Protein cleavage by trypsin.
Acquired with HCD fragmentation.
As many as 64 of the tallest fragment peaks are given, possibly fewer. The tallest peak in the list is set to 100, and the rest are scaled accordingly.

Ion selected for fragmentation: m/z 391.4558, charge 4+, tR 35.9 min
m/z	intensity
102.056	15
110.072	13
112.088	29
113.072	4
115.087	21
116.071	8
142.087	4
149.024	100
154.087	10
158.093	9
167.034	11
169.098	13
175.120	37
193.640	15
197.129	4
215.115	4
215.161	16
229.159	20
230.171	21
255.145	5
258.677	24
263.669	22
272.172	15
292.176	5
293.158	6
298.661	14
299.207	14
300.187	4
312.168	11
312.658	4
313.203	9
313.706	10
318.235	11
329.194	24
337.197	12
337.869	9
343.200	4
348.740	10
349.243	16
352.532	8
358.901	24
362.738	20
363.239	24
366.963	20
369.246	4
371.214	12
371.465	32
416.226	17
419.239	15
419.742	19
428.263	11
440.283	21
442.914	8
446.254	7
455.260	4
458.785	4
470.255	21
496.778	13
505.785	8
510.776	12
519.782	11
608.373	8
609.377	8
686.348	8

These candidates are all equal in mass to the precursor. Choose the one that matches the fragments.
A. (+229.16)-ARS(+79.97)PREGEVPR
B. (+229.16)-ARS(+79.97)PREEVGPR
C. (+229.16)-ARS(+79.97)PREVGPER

(+229.16)-ARS(+79.97)PREEVGPR, listed as B. A count of matched b and y ions gives 7 for A, 9 for B and 6 for C.

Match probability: 0.99
Ion assignments: {"102.056": "immonium E", "112.088": "immonium R-NH3", "158.093": "y1-NH3", "175.120": "y1", "229.159": "b2++", "230.171": "whole tag", "255.145": "y2-NH3", "263.669": "b3-H3PO4++", "272.172": "y2", "293.158": "b5+++", "312.168": "y3-NH3", "312.658": "b3++", "329.194": "y3", "366.963": "parent-H3PO4++++", "428.263": "y4", "440.283": "b2-NH3", "470.255": "y8++", "686.348": "y6"}